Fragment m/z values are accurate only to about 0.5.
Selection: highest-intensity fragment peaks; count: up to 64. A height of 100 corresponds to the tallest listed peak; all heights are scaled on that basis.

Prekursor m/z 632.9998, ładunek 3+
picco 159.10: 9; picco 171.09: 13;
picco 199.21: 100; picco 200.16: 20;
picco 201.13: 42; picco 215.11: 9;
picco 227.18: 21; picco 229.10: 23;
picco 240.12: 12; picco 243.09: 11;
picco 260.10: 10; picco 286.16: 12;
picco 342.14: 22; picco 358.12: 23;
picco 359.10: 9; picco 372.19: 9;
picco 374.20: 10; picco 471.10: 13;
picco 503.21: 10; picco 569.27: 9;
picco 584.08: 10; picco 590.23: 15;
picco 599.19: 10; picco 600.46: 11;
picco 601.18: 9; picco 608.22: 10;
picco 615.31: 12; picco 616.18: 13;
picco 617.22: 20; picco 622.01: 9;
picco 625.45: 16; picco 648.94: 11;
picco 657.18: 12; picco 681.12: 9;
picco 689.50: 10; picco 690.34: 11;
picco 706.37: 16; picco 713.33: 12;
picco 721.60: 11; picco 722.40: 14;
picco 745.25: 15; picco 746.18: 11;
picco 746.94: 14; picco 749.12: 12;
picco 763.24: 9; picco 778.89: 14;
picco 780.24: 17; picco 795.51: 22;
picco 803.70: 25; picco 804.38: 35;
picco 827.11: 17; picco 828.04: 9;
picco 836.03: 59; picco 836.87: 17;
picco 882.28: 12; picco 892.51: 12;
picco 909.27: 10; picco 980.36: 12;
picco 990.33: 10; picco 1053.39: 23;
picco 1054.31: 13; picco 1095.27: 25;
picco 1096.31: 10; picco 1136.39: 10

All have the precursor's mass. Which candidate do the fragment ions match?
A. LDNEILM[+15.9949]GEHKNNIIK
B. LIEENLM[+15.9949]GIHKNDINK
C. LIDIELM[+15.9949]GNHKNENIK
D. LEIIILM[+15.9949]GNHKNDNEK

LIDIELM[+15.9949]GNHKNENIK, choice C.

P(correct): 0.99
Peaks accounted for:
- 260.10: y2
- 374.20: y3
- 503.21: y4
- 617.22: y5
- 745.25: y6
- 882.28: y7
- 1053.39: y9
- 601.18: y10 2+
- 657.18: y11 2+
- 836.03: y14 2+
- 892.51: y15 2+
- 227.18: b2
- 342.14: b3
- 599.19: y5-H2O
- 199.21: a2
- 1054.31: y9 isotope